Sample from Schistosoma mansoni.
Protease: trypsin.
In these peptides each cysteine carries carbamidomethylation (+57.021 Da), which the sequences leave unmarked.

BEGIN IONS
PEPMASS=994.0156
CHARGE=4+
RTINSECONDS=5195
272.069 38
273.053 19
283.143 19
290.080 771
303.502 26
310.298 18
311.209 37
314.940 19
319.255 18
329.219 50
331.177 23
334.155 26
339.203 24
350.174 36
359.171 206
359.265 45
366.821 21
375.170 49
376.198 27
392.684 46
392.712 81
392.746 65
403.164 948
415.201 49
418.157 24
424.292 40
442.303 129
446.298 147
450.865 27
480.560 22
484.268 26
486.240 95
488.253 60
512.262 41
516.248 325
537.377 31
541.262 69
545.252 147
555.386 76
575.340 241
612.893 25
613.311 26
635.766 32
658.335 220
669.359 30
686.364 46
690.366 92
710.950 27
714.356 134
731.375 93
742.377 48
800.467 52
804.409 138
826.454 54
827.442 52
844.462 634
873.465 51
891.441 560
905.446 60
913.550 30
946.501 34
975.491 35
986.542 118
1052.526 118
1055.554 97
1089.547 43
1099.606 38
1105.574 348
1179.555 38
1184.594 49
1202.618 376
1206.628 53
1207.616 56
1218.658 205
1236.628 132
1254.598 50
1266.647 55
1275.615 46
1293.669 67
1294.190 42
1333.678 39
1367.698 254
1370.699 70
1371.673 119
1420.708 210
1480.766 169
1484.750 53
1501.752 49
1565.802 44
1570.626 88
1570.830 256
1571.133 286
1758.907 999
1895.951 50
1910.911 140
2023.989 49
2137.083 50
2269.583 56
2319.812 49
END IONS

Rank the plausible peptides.
CELISKIPNFWLTTFINHPQLSDLLTSNDESVLK [very high]

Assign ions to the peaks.
359.265: y3 +VLK; 446.298: y4 +S; 575.340: y5 +E; 690.366: y6 +D; 804.409: y7 +N; 891.441: y8 +S; 1105.574: y10 +LT; 1218.658: y11 +L; 1333.678: y12 +D; 1420.708: y13 +S; 1758.907: y16 +PQL; 1236.628: y22^2+; 290.080: b2 +CE; 403.164: b3 +L; 516.248: b4 +I; 731.375: b6 +SK; 844.462: b7 +I; 1055.554: b9 +PN; 1202.618: b10 +F; 658.335: y12-18^2+; 272.069: b2-18; 826.454: b7-18; 1370.699: b11-18; 1371.673: b11-17; 1484.750: b12-17; 375.170: a3; 488.253: a4; 311.209: ISK-18 internal; 329.219: ISK internal; 334.155: FW internal; 339.203: PQL internal; 350.174: TTF internal; 359.171: PNF internal; 418.157: TSND internal; 442.303: LISK internal; 512.262: FINH internal; 541.262: PQLSD internal; 545.252: PNFW internal

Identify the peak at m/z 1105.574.
m/z 1105.574 is y10: the last 10 residues (LTSNDESVLK), charge 1+.

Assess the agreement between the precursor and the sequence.
That is an error of -0.3 ppm, since the calculated m/z is 994.0158.

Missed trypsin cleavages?
1, on the C-terminal side of K6.

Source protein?
Set, putative (G4LY72), residues 67 to 100; the same sequence is also encoded elsewhere (other genes: 1).